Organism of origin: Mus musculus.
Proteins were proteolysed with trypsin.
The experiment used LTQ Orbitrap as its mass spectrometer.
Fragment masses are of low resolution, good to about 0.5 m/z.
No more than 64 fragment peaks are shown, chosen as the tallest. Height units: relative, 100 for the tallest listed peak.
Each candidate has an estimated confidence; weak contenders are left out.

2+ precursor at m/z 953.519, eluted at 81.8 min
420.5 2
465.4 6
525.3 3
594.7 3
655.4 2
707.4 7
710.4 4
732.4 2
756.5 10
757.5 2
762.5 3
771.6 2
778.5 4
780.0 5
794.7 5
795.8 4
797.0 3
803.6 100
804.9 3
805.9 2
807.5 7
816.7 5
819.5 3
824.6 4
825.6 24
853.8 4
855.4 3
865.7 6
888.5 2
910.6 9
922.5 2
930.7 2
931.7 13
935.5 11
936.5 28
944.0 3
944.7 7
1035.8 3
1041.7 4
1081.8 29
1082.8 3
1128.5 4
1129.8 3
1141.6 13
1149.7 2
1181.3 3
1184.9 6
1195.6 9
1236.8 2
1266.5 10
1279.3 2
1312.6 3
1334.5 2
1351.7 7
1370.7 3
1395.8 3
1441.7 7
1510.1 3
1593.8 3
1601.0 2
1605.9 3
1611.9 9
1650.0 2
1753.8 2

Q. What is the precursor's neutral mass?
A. Mass (neutral) 1905.023 Da, computed as (m/z − 1.00728) × 2.

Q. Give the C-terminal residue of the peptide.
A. Residue: arginine (R).

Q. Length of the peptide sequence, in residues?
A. Length: 18 residues.

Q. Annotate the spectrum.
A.
m/z 465.4: y(4)
m/z 707.4: y(6) +LE
m/z 778.5: y(7) +A
m/z 936.5: y(9) +AS
m/z 1236.8: y(12) +NSV
m/z 1351.7: y(13) +D
m/z 1041.7: b(10)
m/z 1128.5: b(11) +S
m/z 1312.6: b(13) +AL
m/z 1441.7: b(14) +E
m/z 1611.9: b(16) +GI
m/z 1593.8: b(16)-H2O
m/z 756.5: a(7)
m/z 944.7: precursor-H2O 2+

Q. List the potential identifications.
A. TVLQIDNSVASALEGINR(+6)
Reliability: confident, 98%